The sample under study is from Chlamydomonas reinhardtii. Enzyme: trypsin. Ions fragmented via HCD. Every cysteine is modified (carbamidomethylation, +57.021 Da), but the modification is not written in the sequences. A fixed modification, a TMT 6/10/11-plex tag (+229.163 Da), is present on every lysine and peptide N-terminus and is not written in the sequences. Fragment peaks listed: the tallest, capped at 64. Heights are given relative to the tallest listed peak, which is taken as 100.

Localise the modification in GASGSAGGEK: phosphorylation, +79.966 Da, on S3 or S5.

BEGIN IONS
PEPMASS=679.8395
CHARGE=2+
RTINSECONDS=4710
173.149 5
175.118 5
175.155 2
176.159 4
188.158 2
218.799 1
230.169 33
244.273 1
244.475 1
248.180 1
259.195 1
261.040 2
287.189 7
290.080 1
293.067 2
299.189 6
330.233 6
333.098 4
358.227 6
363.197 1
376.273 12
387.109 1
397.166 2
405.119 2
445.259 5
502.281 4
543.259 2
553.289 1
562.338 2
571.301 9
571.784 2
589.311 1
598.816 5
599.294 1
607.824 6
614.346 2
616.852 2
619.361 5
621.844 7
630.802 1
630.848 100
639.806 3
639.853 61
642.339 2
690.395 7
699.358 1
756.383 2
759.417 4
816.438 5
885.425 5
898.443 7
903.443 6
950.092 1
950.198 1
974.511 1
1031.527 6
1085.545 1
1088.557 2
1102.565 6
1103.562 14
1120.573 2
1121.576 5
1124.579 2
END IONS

b3 at 445.259 and b4 at 502.281 can be explained by S5 but not by S3. Site: S5. Peptide: GASGS[+79.9663]AGGEK.

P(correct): 99%
Peak identities: 376.273 is y1; 562.338 is y3; 619.361 is y4; 690.395 is y5; 287.189 is b1; 358.227 is b2; 445.259 is b3; 502.281 is b4; 759.417 is y6-H3PO4; 816.438 is y7-H3PO4; 974.511 is y9-H3PO4; 571.301 is b5-H3PO4; 642.339 is b6-H3PO4; 699.358 is b7-H3PO4; 756.383 is b8-H3PO4; 885.425 is b9-H3PO4; 259.195 is a1; 330.233 is a2; 630.848 is p-H3PO4++; 230.169 is cleaved tag